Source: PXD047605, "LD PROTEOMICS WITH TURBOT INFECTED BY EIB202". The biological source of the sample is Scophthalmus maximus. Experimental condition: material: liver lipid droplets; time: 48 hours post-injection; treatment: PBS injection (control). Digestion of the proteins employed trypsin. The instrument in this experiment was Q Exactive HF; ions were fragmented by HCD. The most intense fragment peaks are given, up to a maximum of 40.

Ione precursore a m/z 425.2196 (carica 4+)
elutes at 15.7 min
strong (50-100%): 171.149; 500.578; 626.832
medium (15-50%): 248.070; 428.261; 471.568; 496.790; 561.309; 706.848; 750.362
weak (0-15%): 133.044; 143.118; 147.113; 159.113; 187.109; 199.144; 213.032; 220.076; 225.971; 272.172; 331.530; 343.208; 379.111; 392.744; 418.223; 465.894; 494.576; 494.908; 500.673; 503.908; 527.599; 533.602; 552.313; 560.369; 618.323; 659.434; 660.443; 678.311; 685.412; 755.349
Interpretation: VVSC[+57.0215]MEHAVSAVRPR
P(correct): 99%
Mods: carbamidomethylation on C4 | Calculated mass: 1696.8501 Da | Matched intensity: 85% | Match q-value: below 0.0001 | Protein's organism: Scophthalmus maximus | Order not fixed by the main ion series: S10-R13, P14-R15
Matched peaks: {"y2": 272.172, "y6": 685.412, "y6²⁺": 343.208, "y7²⁺": 392.744, "y8²⁺": 428.261, "y9²⁺": 496.790, "y9³⁺": 331.530, "y10²⁺": 561.309, "y11²⁺": 626.832, "y11³⁺": 418.223, "y12²⁺": 706.848, "y12³⁺": 471.568, "y13²⁺": 750.362, "y13³⁺": 500.578, "y14³⁺": 533.602, "b2": 199.144, "y10-H2O²⁺": 552.313, "y11-NH3²⁺": 618.323, "a2": 171.149, "VS-CO internal": 159.113, "VS internal": 187.109, "SC[+57.0215]-CO internal": 220.076, "SC[+57.0215] internal": 248.070, "SC[+57.0215]M internal": 379.111, "imm(C(cam))": 133.044}